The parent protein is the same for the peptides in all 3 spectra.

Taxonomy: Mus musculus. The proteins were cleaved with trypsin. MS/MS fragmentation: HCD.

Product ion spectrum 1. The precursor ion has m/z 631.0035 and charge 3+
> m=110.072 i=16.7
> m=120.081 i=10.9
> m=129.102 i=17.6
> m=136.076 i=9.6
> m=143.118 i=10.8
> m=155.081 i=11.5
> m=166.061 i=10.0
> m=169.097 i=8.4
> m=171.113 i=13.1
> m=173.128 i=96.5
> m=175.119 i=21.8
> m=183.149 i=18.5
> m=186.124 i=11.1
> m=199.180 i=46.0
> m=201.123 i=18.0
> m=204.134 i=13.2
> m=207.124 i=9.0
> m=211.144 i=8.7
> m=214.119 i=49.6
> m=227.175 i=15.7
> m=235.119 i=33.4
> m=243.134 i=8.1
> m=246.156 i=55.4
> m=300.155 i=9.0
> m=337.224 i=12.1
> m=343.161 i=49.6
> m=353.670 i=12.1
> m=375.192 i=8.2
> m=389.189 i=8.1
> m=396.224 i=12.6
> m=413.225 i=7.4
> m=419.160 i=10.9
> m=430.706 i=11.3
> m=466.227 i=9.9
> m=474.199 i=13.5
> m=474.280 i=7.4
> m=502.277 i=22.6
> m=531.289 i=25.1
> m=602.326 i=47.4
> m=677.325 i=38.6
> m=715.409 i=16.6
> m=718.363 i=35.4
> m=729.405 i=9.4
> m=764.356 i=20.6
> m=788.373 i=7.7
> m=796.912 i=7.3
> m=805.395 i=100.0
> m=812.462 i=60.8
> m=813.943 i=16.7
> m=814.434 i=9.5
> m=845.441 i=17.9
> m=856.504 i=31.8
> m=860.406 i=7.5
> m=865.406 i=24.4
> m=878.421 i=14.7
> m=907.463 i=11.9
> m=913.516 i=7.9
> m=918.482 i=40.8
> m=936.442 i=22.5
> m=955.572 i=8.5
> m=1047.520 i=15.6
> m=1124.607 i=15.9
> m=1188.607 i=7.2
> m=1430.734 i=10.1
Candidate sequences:
1. LLPHPGLQVATSPNFDGK: strong
Fragment annotation:
> m=110.072 i=16.7 [immonium H]
> m=120.081 i=10.9 [immonium F]
> m=129.102 i=17.6 [y1-H2O]
> m=136.076 i=9.6 [?]
> m=143.118 i=10.8 [?]
> m=155.081 i=11.5 [?]
> m=166.061 i=10.0 [?]
> m=169.097 i=8.4 [?]
> m=171.113 i=13.1 [?]
> m=173.128 i=96.5 [?]
> m=175.119 i=21.8 [?]
> m=183.149 i=18.5 [?]
> m=186.124 i=11.1 [y2-H2O]
> m=199.180 i=46.0 [a2]
> m=201.123 i=18.0 [?]
> m=204.134 i=13.2 [y2]
> m=207.124 i=9.0 [?]
> m=211.144 i=8.7 [?]
> m=214.119 i=49.6 [?]
> m=227.175 i=15.7 [b2]
> m=235.119 i=33.4 [?]
> m=243.134 i=8.1 [?]
> m=246.156 i=55.4 [?]
> m=300.155 i=9.0 [?]
> m=337.224 i=12.1 [?]
> m=343.161 i=49.6 [?]
> m=353.670 i=12.1 [?]
> m=375.192 i=8.2 [?]
> m=389.189 i=8.1 [?]
> m=396.224 i=12.6 [internal-PGLQ]
> m=413.225 i=7.4 [?]
> m=419.160 i=10.9 [?]
> m=430.706 i=11.3 [?]
> m=466.227 i=9.9 [y4]
> m=474.199 i=13.5 [internal-PNFD]
> m=474.280 i=7.4 [?]
> m=502.277 i=22.6 [internal-PHPGL]
> m=531.289 i=25.1 [?]
> m=602.326 i=47.4 [?]
> m=677.325 i=38.6 [y6]
> m=715.409 i=16.6 [?]
> m=718.363 i=35.4 [?]
> m=729.405 i=9.4 [?]
> m=764.356 i=20.6 [y7]
> m=788.373 i=7.7 [?]
> m=796.912 i=7.3 [?]
> m=805.395 i=100.0 [?]
> m=812.462 i=60.8 [?]
> m=813.943 i=16.7 [?]
> m=814.434 i=9.5 [?]
> m=845.441 i=17.9 [?]
> m=856.504 i=31.8 [b8]
> m=860.406 i=7.5 [?]
> m=865.406 i=24.4 [y8]
> m=878.421 i=14.7 [?]
> m=907.463 i=11.9 [?]
> m=913.516 i=7.9 [?]
> m=918.482 i=40.8 [?]
> m=936.442 i=22.5 [y9]
> m=955.572 i=8.5 [b9]
> m=1047.520 i=15.6 [?]
> m=1124.607 i=15.9 [?]
> m=1188.607 i=7.2 [?]
> m=1430.734 i=10.1 [y14]

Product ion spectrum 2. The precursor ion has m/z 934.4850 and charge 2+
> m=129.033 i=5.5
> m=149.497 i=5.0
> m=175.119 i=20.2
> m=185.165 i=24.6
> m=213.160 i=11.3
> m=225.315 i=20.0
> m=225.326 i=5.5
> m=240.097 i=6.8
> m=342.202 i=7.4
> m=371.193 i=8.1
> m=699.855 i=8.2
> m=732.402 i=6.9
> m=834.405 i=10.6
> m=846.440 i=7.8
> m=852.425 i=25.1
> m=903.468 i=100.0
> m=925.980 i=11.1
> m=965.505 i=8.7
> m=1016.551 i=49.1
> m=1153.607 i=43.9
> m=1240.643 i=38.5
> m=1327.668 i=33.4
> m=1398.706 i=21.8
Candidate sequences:
1. VLEQASSHIGNSTQAAVR: very strong
Fragment annotation:
> m=129.033 i=5.5 [?]
> m=149.497 i=5.0 [?]
> m=175.119 i=20.2 [y1]
> m=185.165 i=24.6 [a2]
> m=213.160 i=11.3 [b2]
> m=225.315 i=20.0 [?]
> m=225.326 i=5.5 [?]
> m=240.097 i=6.8 [?]
> m=342.202 i=7.4 [b3]
> m=371.193 i=8.1 [internal-LEQ]
> m=699.855 i=8.2 [y14 2+]
> m=732.402 i=6.9 [y7]
> m=834.405 i=10.6 [b8-H2O]
> m=846.440 i=7.8 [y8]
> m=852.425 i=25.1 [b8]
> m=903.468 i=100.0 [y9]
> m=925.980 i=11.1 [prec-NH3 2+]
> m=965.505 i=8.7 [b9]
> m=1016.551 i=49.1 [y10]
> m=1153.607 i=43.9 [y11]
> m=1240.643 i=38.5 [y12]
> m=1327.668 i=33.4 [y13]
> m=1398.706 i=21.8 [y14]

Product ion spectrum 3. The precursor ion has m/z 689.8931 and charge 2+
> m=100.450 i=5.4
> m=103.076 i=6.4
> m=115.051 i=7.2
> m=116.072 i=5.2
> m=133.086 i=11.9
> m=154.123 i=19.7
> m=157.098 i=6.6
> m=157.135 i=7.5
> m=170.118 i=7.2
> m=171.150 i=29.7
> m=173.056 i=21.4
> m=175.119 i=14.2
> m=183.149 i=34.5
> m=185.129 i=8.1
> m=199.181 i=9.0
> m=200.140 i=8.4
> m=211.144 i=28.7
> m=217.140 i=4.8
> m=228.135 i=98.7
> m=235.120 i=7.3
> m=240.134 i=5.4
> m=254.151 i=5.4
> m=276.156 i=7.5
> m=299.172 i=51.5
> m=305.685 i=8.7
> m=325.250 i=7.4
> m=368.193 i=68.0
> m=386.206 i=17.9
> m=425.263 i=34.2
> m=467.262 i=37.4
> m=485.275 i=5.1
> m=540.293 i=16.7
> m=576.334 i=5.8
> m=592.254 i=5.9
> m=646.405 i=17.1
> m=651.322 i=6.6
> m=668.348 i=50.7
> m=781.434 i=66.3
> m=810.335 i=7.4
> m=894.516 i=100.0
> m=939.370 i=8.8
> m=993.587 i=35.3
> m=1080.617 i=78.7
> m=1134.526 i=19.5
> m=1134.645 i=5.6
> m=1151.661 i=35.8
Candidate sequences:
1. [Carbamyl]-ALASVLLQDHIR: strong
Fragment annotation:
> m=100.450 i=5.4 [?]
> m=103.076 i=6.4 [?]
> m=115.051 i=7.2 [b1]
> m=116.072 i=5.2 [?]
> m=133.086 i=11.9 [?]
> m=154.123 i=19.7 [?]
> m=157.098 i=6.6 [?]
> m=157.135 i=7.5 [internal-LA-CO]
> m=170.118 i=7.2 [?]
> m=171.150 i=29.7 [?]
> m=173.056 i=21.4 [?]
> m=175.119 i=14.2 [y1]
> m=183.149 i=34.5 [?]
> m=185.129 i=8.1 [internal-LA]
> m=199.181 i=9.0 [?]
> m=200.140 i=8.4 [a2]
> m=211.144 i=28.7 [?]
> m=217.140 i=4.8 [?]
> m=228.135 i=98.7 [b2]
> m=235.120 i=7.3 [?]
> m=240.134 i=5.4 [?]
> m=254.151 i=5.4 [?]
> m=276.156 i=7.5 [?]
> m=299.172 i=51.5 [b3]
> m=305.685 i=8.7 [?]
> m=325.250 i=7.4 [?]
> m=368.193 i=68.0 [b4-H2O]
> m=386.206 i=17.9 [b4]
> m=425.263 i=34.2 [y3]
> m=467.262 i=37.4 [b5-H2O]
> m=485.275 i=5.1 [b5]
> m=540.293 i=16.7 [y4]
> m=576.334 i=5.8 [y10 2+]
> m=592.254 i=5.9 [?]
> m=646.405 i=17.1 [?]
> m=651.322 i=6.6 [y5-NH3]
> m=668.348 i=50.7 [y5]
> m=781.434 i=66.3 [y6]
> m=810.335 i=7.4 [?]
> m=894.516 i=100.0 [y7]
> m=939.370 i=8.8 [?]
> m=993.587 i=35.3 [y8]
> m=1080.617 i=78.7 [y9]
> m=1134.526 i=19.5 [?]
> m=1134.645 i=5.6 [?]
> m=1151.661 i=35.8 [y10]

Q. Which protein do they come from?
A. Atlastin-3 (Atl3, Q91YH5).

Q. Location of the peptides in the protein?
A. ALASVLLQDHIR (45-56), LLPHPGLQVATSPNFDGK (264-281), VLEQASSHIGNSTQAAVR (510-527).

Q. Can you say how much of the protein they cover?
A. Coverage: 48 of 541 residues, 9%.